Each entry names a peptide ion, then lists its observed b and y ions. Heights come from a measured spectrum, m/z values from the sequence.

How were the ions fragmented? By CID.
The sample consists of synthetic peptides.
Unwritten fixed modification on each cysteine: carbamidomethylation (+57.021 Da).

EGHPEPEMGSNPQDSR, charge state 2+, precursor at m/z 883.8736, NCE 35
- (262.151,16) (y2)
- (324.130,20) (b3)
- (377.178,1) (y3)
- (421.183,4) (b4)
- (454.184,1) (b8(2+))
- (505.237,2) (y4)
- (550.226,20) (b5)
- (602.289,16) (y5)
- (609.264,17) (y11(2+))
- (695.788,1) (b13(2+))
- (716.332,5) (y6)
- (722.312,23) (y13(2+))
- (753.302,4) (b14(2+))
- (776.321,5) (b7)
- (790.842,18) (y14(2+))
- (803.364,3) (y7)
- (819.352,26) (y15(2+))
- (860.386,28) (y8)
- (907.361,6) (b8)
- (964.383,2) (b9)
- (991.426,11) (y9)
- (1051.415,2) (b10)
- (1120.469,3) (y10)
- (1165.458,11) (b11)
- (1217.521,100) (y11)
- (1262.511,1) (b12)
- (1346.564,6) (y12)
- (1390.569,1) (b13)
- (1443.617,72) (y13)
- (1505.596,14) (b14)
- (1592.628,1) (b15)

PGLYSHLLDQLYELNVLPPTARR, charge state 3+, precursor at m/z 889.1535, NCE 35
- (252.156,1) (y4(2+))
- (268.166,3) (b3)
- (300.682,1) (y5(2+))
- (328.164,1) (b6(2+))
- (331.220,1) (y2)
- (349.209,7) (y6(2+))
- (402.257,1) (y3)
- (405.751,3) (y7(2+))
- (431.229,3) (b4)
- (441.248,1) (b8(2+))
- (455.285,2) (y8(2+))
- (503.305,1) (y4)
- (512.307,2) (y9(2+))
- (518.261,4) (b5)
- (562.790,2) (b10(2+))
- (568.849,8) (y10(2+))
- (600.358,3) (y5)
- (619.332,4) (b11(2+))
- (633.370,5) (y11(2+))
- (655.320,13) (b6)
- (697.410,19) (y6)
- (714.902,6) (y12(2+))
- (765.385,7) (b13(2+))
- (768.404,20) (b7)
- (771.444,7) (y13(2+))
- (810.494,8) (y7)
- (821.927,5) (b14(2+))
- (835.473,76) (y14(2+))
- (881.488,9) (b8)
- (892.986,3) (y15(2+))
- (909.563,1) (y8)
- (928.483,9) (b16(2+))
- (949.528,83) (y16(2+))
- (996.515,23) (b9)
- (1006.070,81) (y17(2+))
- (1023.606,3) (y9)
- (1033.552,3) (b18(2+))
- (1074.600,94) (y18(2+))
- (1118.116,100) (y19(2+))
- (1124.573,7) (b10)
- (1132.602,2) (b20(2+))
- (1136.690,3) (y10)
- (1199.647,50) (y20(2+))
- (1237.658,5) (b11)
- (1246.171,4) (b22(2+))
- (1265.732,1) (y11)
- (1284.700,6) (y22(2+))
- (1400.721,3) (b12)
- (1428.796,1) (y12)
- (1529.763,3) (b13)
- (1541.880,1) (y13)
- (1642.848,1) (b14)
- (1669.938,1) (y14)
- (1756.891,1) (b15)
- (1855.959,1) (b16)
- (1969.043,1) (b17)

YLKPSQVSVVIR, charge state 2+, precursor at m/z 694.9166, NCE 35
- (277.155,2) (b2)
- (288.203,1) (y2)
- (359.200,1) (b6(2+))
- (387.271,1) (y3)
- (405.250,2) (b3)
- (444.269,1) (y8(2+))
- (452.250,1) (b8(2+))
- (486.340,1) (y4)
- (492.795,3) (y9(2+))
- (502.302,1) (b4)
- (551.319,1) (b10(2+))
- (556.843,49) (y10(2+))
- (573.372,4) (y5)
- (589.334,2) (b5)
- (613.385,3) (y11(2+))
- (672.440,5) (y6)
- (717.393,1) (b6)
- (800.499,2) (y7)
- (816.461,2) (b7)
- (887.531,3) (y8)
- (903.493,1) (b8)
- (984.584,100) (y9)
- (1002.562,1) (b9)
- (1101.630,1) (b10)
- (1112.679,4) (y10)
- (1214.714,4) (b11)
- (1225.763,1) (y11)

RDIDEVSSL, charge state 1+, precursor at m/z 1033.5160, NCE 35
- (385.219,7) (b3)
- (500.246,100) (b4)
- (629.289,29) (b5)
- (649.304,1) (y6)
- (728.357,7) (b6)
- (815.389,7) (b7)
- (902.421,10) (b8)

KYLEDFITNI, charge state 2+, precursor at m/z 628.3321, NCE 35
- (246.145,21) (y2)
- (292.166,3) (b2)
- (325.163,1) (b5(2+))
- (347.193,40) (y3)
- (398.697,1) (b6(2+))
- (405.250,8) (b3)
- (455.239,7) (b7(2+))
- (460.277,13) (y4)
- (505.763,8) (b8(2+))
- (534.292,19) (b4)
- (562.785,24) (b9(2+))
- (607.345,11) (y5)
- (649.319,14) (b5)
- (722.372,10) (y6)
- (796.388,26) (b6)
- (851.415,8) (y7)
- (909.472,100) (b7)
- (964.499,3) (y8)
- (1010.519,59) (b8)
- (1124.562,22) (b9)
- (1127.562,1) (y9)

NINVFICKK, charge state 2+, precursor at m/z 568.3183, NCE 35
- (228.134,20) (b2)
- (275.208,3) (y2)
- (342.177,16) (b3)
- (348.199,1) (y5(2+))
- (397.733,1) (y6(2+))
- (435.238,17) (y3)
- (441.246,20) (b4)
- (454.755,40) (y7(2+))
- (495.266,1) (b8(2+))
- (511.297,24) (y8(2+))
- (548.323,13) (y4)
- (588.314,5) (b5)
- (695.391,57) (y5)
- (701.398,7) (b6)
- (794.459,25) (y6)
- (861.429,3) (b7)
- (908.502,100) (y7)
- (989.524,3) (b8)
- (1021.586,1) (y8)

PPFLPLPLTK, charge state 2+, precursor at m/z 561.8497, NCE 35
- (195.113,1) (b2)
- (248.160,3) (y2)
- (286.194,2) (y5(2+))
- (334.721,3) (y6(2+))
- (342.181,4) (b3)
- (361.245,3) (y3)
- (455.265,12) (b4)
- (458.297,7) (y4)
- (464.797,3) (y8(2+))
- (513.323,35) (y9(2+))
- (552.318,100) (b5)
- (571.381,1) (y5)
- (665.402,10) (b6)
- (668.434,28) (y6)
- (762.455,2) (b7)
- (781.518,7) (y7)
- (875.539,9) (b8)
- (928.587,5) (y8)
- (976.587,9) (b9)
- (1025.639,4) (y9)

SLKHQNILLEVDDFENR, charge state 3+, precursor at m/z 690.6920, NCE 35
- (201.123,1) (b2)
- (233.642,1) (b4(2+))
- (283.140,1) (y4(2+))
- (289.162,8) (y2)
- (297.672,1) (b5(2+))
- (329.218,1) (b3)
- (354.693,3) (b6(2+))
- (398.167,1) (y6(2+))
- (411.235,18) (b7(2+))
- (418.204,11) (y3)
- (447.701,3) (y7(2+))
- (466.277,3) (b4)
- (467.777,49) (b8(2+))
- (512.223,4) (y8(2+))
- (524.319,44) (b9(2+))
- (565.273,22) (y4)
- (568.765,9) (y9(2+))
- (588.840,47) (b10(2+))
- (594.336,4) (b5)
- (625.307,6) (y10(2+))
- (638.375,100) (b11(2+))
- (680.300,26) (y5)
- (695.888,2) (b12(2+))
- (708.379,3) (b6)
- (738.870,1) (y12(2+))
- (753.402,28) (b13(2+))
- (795.327,98) (y6)
- (802.899,1) (y13(2+))
- (821.463,12) (b7)
- (826.936,11) (b14(2+))
- (871.429,5) (y14(2+))
- (891.457,17) (b15(2+))
- (894.395,66) (y7)
- (934.547,15) (b8)
- (935.476,13) (y15(2+))
- (948.479,7) (b16(2+))
- (1023.438,53) (y8)
- (1047.631,8) (b9)
- (1136.522,31) (y9)
- (1176.674,4) (b10)
- (1249.606,9) (y10)
- (1275.742,1) (b11)
- (1362.690,1) (y11)
- (1390.769,1) (b12)
- (1476.733,1) (y12)

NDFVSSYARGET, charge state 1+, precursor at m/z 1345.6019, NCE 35
- (377.146,1) (b3)
- (462.231,1) (y4)
- (476.214,1) (b4)
- (533.268,1) (y5)
- (563.246,1) (b5)
- (650.278,1) (b6)
- (696.331,1) (y6)
- (783.363,2) (y7)
- (813.341,1) (b7)
- (870.395,1) (y8)
- (884.378,1) (b8)
- (969.464,4) (y9)
- (1040.480,10) (b9)
- (1097.501,2) (b10)
- (1116.532,100) (y10)
- (1226.544,23) (b11)
- (1231.559,2) (y11)

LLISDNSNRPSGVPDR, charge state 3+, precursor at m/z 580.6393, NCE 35
- (175.119,1) (y1)
- (194.103,1) (y3(2+))
- (227.175,9) (b2)
- (272.148,1) (y5(2+))
- (340.259,3) (b3)
- (364.190,1) (y7(2+))
- (387.199,2) (y3)
- (427.292,1) (b4)
- (442.241,1) (y8(2+))
- (486.267,2) (y4)
- (499.262,5) (y9(2+))
- (507.272,4) (b9(2+))
- (542.318,1) (b5)
- (542.778,6) (y10(2+))
- (543.289,6) (y5)
- (555.799,1) (b10(2+))
- (599.800,7) (y11(2+))
- (627.826,1) (b12(2+))
- (630.321,1) (y6)
- (656.361,1) (b6)
- (657.313,9) (y12(2+))
- (677.360,2) (b13(2+))
- (700.829,50) (y13(2+))
- (725.886,1) (b14(2+))
- (727.373,4) (y7)
- (743.393,1) (b7)
- (757.371,100) (y14(2+))
- (783.400,1) (b15(2+))
- (813.913,5) (y15(2+))
- (857.436,1) (b8)
- (883.474,1) (y8)
- (997.517,1) (y9)
- (1013.537,1) (b9)
- (1353.712,1) (b13)

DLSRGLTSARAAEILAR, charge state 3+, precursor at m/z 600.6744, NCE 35
- (175.119,4) (y1)
- (229.118,5) (b2)
- (246.156,2) (y2)
- (265.140,1) (b5(2+))
- (301.187,1) (y5(2+))
- (316.150,1) (b3)
- (359.240,4) (y3)
- (372.206,1) (b7(2+))
- (372.224,1) (y7(2+))
- (450.275,2) (y8(2+))
- (451.241,1) (b9(2+))
- (472.251,32) (b4)
- (472.324,32) (y4)
- (485.793,5) (y9(2+))
- (529.273,27) (b5)
- (529.291,27) (b10(2+))
- (529.309,27) (y10(2+))
- (564.810,3) (b11(2+))
- (579.833,9) (y11(2+))
- (600.328,1) (b12(2+))
- (601.367,1) (y5)
- (636.375,5) (y12(2+))
- (642.357,4) (b6)
- (664.849,97) (b13(2+))
- (664.886,97) (y13(2+))
- (672.404,15) (y6)
- (721.392,26) (b14(2+))
- (743.405,29) (b7)
- (743.441,29) (y7)
- (777.934,100) (b15(2+))
- (786.452,2) (y15(2+))
- (813.452,60) (b16(2+))
- (830.437,4) (b8)
- (899.542,1) (y8)
- (901.474,4) (b9)
- (970.579,1) (y9)
- (1057.575,1) (b10)
- (1057.611,1) (y10)
- (1128.612,1) (b11)

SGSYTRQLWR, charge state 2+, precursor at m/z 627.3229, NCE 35
- (175.119,2) (y1)
- (232.093,9) (b3)
- (361.198,35) (y2)
- (379.725,5) (y5(2+))
- (390.685,5) (b7(2+))
- (395.156,3) (b4)
- (430.248,7) (y6(2+))
- (447.227,12) (b8(2+))
- (474.282,29) (y3)
- (496.204,25) (b5)
- (511.780,13) (y7(2+))
- (540.267,19) (b9(2+))
- (555.296,19) (y8(2+))
- (583.807,22) (y9(2+))
- (602.341,55) (y4)
- (652.305,27) (b6)
- (758.442,4) (y5)
- (780.363,20) (b7)
- (859.490,6) (y6)
- (893.448,79) (b8)
- (1022.553,2) (y7)
- (1079.527,100) (b9)
- (1109.585,1) (y8)